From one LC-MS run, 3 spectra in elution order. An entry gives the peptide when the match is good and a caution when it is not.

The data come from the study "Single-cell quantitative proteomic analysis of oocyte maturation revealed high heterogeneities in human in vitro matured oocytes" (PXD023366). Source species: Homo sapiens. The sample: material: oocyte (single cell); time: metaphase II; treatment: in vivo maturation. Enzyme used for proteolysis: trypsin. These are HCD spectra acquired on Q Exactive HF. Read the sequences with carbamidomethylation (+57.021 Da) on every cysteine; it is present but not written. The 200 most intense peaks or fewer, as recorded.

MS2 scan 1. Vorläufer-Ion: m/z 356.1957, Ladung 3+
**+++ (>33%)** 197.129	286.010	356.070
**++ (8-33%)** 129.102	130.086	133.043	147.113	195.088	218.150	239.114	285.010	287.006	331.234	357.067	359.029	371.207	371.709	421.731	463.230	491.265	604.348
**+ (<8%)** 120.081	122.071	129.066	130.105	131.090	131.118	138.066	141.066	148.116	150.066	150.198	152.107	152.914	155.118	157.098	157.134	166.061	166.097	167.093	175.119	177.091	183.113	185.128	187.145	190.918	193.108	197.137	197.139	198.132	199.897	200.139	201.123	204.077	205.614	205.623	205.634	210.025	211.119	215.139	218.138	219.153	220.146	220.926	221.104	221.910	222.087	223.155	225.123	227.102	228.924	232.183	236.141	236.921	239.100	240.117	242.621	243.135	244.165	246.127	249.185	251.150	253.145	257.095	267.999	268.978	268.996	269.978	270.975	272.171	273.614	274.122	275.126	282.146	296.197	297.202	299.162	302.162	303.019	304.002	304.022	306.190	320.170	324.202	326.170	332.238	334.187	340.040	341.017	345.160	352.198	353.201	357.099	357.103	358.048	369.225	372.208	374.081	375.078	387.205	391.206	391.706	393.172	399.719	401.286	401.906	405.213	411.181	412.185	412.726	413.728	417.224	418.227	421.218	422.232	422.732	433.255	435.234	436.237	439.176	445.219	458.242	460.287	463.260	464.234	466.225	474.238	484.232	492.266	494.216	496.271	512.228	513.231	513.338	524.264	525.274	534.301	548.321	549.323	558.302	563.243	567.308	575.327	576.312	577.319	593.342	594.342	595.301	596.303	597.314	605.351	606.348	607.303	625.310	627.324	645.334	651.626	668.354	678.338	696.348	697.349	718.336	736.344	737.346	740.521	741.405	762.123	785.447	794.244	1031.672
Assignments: 129.102 (y1-H2O), 130.086 (y1-NH3), 130.105 (y1-H2O isotope), 131.090 (y1-NH3 isotope), 133.043 (Imm-C(cam)), 147.113 (y1), 148.116 (y1 isotope), 197.129 (a2), 198.132 (a2 isotope), 200.139 (y2-H2O), 201.123 (y2-NH3), 218.150 (y2), 219.153 (y2 isotope), 225.123 (b2), 326.170 (b3), 331.234 (y3), 332.238 (y3 isotope), 334.187 (int(LTH-H2O)), 345.160 (int(CLA)), 352.198 (int(LTH)), 353.201 (int(LTH) isotope), 371.207 (y6(2+)), 371.709 (y6(2+) isotope), 372.208 (y6(2+) 2nd isotope), 387.205 (int(LCL)), 411.181 (int(HLC)), 412.185 (int(HLC) isotope), 412.726 (y7-H2O(2+)), 421.731 (y7(2+)), 422.232 (y7(2+) isotope), 422.732 (y7(2+) 2nd isotope), 435.234 (a4), 436.237 (a4 isotope), 445.219 (b4-H2O), 458.242 (int(LCLA)), 463.230 (b4), 464.234 (b4 isotope), 474.238 (y4-NH3), 491.265 (y4), 492.266 (y4 isotope), 512.228 (int(THLC)), 513.231 (int(THLC) isotope), 524.264 (int(HLCL)), 548.321 (a5), 549.323 (a5 isotope), 558.302 (b5-H2O), 576.312 (b5), 577.319 (b5 isotope), 604.348 (y5), 605.351 (y5 isotope), 718.336 (b6-H2O), 736.344 (b6), 737.346 (b6 isotope), 741.405 (y6)
Shortlist:
1. E(-h2o)LTHLCLAK - 60%
2. ELT(-h2o)HLCLAK - 25%
Source protein: NACHT, LRR and PYD domains-containing protein 2 (NLRP2, Q9NX02)
Precursor neutral mass: 1065.565 Da

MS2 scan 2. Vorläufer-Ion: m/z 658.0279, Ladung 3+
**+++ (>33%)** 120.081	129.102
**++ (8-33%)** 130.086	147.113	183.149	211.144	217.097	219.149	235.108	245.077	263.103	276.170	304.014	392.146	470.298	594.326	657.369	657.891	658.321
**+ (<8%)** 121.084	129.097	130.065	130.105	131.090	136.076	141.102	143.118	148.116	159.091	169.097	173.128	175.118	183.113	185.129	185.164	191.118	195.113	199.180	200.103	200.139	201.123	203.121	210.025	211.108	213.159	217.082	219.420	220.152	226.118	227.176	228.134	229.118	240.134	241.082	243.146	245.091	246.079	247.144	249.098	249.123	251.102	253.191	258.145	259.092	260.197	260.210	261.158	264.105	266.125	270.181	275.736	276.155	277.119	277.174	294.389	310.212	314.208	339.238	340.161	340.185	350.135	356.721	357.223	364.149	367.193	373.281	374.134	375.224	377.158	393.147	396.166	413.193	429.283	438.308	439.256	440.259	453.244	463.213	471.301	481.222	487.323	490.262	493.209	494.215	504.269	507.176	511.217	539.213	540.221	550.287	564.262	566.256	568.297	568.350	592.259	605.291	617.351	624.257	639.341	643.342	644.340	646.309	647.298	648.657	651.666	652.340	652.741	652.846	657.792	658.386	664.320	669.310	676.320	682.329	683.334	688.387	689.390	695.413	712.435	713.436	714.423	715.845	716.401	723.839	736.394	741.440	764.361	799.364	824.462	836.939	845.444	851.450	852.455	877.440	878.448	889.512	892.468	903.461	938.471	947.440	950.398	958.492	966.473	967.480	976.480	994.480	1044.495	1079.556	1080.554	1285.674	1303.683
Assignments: 120.081 (Imm-F), 121.084 (Imm-F isotope), 129.102 (y1-H2O), 130.086 (y1-NH3), 130.105 (y1-H2O isotope), 131.090 (y1-NH3 isotope), 147.113 (y1), 148.116 (y1 isotope), 217.097 (b2-H2O), 235.108 (b2), 260.197 (y2), 340.161 (int(PGGQ)), 356.721 (y7(2+)), 357.223 (y7(2+) isotope), 373.281 (y3), 453.244 (int(PGGQL)), 494.215 (int(PHVC)), 695.413 (y7-NH3), 712.435 (y7), 713.436 (y7 isotope), 903.461 (b17-H2O(2+)), 1303.683 (y12)
Shortlist:
1. FSVPHVCARFGPGGQLIK as its M+2 isotope - 85%
Molecular formula: C90H140N26O22S
Source protein: Protein transport protein Sec16A (SEC16A, O15027)
Precursor neutral mass: 1971.062 Da (M+2 peak)
Residues the ladder does not order: F1-S2, V3-V6, C7-G11, P12-Q15

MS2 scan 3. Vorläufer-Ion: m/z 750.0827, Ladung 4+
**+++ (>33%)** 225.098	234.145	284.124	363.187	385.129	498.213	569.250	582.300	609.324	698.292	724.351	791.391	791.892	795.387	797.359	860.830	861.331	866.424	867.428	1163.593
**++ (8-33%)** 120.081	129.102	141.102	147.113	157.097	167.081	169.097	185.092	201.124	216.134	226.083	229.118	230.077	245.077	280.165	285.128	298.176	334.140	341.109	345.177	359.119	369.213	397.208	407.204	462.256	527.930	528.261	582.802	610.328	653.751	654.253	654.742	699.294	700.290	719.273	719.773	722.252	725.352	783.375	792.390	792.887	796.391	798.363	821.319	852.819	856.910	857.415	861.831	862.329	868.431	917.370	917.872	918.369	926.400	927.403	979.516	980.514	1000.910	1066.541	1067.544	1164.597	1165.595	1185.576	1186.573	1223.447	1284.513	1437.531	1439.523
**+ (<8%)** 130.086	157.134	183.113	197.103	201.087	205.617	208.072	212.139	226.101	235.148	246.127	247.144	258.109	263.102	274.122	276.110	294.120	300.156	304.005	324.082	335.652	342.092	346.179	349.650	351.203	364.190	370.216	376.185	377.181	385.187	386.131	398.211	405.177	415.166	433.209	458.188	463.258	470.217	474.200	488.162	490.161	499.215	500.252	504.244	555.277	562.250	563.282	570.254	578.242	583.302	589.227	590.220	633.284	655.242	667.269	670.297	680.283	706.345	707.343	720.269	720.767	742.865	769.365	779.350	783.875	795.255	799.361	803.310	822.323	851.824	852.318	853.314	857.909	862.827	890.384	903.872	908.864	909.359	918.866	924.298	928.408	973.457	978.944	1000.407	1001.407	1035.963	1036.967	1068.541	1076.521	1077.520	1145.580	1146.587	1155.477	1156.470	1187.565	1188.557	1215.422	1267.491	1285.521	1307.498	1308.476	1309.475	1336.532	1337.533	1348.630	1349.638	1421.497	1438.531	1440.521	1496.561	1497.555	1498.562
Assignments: 120.081 (Imm-F), 129.102 (y1-H2O), 130.086 (y1-NH3), 147.113 (y1), 216.134 (y2-H2O), 234.145 (y2), 235.148 (y2 isotope), 245.077 (b2), 345.177 (y3-H2O), 346.179 (y3-H2O isotope), 363.187 (y3), 364.190 (y3 isotope)
Shortlist:
1. EDATKGKFAFTTEDYDMFEVCFESK as its M+2 isotope - 90%
Molecular formula: C133H191N29O46S2
Source protein: Transmembrane emp24 domain-containing protein 10 (TMED10, P49755)
Precursor neutral mass: 2996.302 Da (M+2 peak)
Residues the ladder does not order: E1-D2, A3-F22